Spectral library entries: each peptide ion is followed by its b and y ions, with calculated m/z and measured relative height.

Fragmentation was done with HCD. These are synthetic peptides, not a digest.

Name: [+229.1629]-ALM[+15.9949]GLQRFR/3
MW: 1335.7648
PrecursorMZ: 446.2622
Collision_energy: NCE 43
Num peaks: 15
175.1190 57 y1
239.6479 2 y3^2
301.2073 100 b1
303.6772 6 y4^2
322.1874 36 y2
360.2192 4 y5^2
388.7299 17 y6^2
414.2914 83 b2
462.2476 4 y7^2
478.2885 4 y3
561.3268 5 b3
606.3470 3 y4
618.3483 7 b4
776.4526 3 y6
859.4909 6 b6

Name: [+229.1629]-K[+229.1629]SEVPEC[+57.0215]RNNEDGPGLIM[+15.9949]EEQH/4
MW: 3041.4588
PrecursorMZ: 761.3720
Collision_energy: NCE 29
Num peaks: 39
156.0768 64 y1
284.1353 11 y2
294.2177 3 b1^2
337.7337 1 b2^2
401.6736 1 y6^2
402.2550 12 b3^2
413.1779 6 y3
451.7892 20 b4^2
482.2709 2 b8^3
520.2852 1 b9^3
535.2527 2 y9^2
542.2205 4 y4
558.2996 2 b10^3
563.7635 1 y10^2
564.8369 15 b6^2
601.3138 7 b11^3
639.6561 100 b12^3
658.6632 8 b13^3
689.2559 6 y5
691.0142 1 b14^3
710.0213 12 b15^3
747.7160 32 b16^3
785.4106 26 b17^3
802.3400 3 y6
834.4225 7 b18^3
877.4366 6 b19^3
902.5712 1 b4
920.4509 14 b20^3
957.9071 2 y16^2
958.9805 5 b12^2
963.1371 16 b21^3
987.4912 3 b13^2
1064.5283 2 b15^2
1069.4983 1 y9
1070.9547 2 y18^2
1121.0703 5 b16^2
1126.5198 10 y10
1177.6124 4 b17^2
1241.5466 1 y11

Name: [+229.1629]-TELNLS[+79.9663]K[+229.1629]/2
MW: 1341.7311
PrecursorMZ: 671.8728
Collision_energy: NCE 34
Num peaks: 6
331.2179 44 b1
376.2757 100 y1
460.2605 90 b2
573.3445 41 b3
687.3875 60 b4
800.4716 34 b5